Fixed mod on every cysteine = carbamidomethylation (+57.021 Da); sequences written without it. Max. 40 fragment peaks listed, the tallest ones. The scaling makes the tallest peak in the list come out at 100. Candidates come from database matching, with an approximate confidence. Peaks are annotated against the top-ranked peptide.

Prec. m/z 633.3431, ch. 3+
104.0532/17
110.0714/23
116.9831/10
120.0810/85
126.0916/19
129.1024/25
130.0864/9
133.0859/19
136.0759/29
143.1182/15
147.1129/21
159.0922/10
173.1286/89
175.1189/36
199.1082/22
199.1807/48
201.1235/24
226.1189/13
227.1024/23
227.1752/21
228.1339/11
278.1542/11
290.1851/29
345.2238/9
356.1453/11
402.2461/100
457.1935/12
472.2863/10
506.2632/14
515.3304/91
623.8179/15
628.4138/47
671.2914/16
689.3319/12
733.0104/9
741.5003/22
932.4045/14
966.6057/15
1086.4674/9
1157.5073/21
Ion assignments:
175.1189 y1
345.2238 y3
402.2461 y4
515.3304 y5
628.4138 y6
741.5003 y7
966.6057 y10
227.1752 b2
932.4045 b8
1086.4674 b10
1157.5073 b11
199.1807 a2
226.1189 internal PGA
228.1339 internal GAV
104.0532 imm. M
Top candidate: LLDSMEQDPGALLLGAVR, probability 0.99
Molecular formula: C82H140N22O27S
Calculated mass: 1896.9979 Da
Error: +5.0 ppm
Source protein: Vacuolar fusion protein MON1 homolog B (MON1B, Q7L1V2)
Residues: 232-249
Observed mass: 1897.007 Da
Order taken from the database: D3-D8, P9-G10, A16-V17

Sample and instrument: Source organism: Homo sapiens. Sample conditions: method: Q Exactive, LC-MS/MS. enzyme=trypsin. Fragmentation | HCD.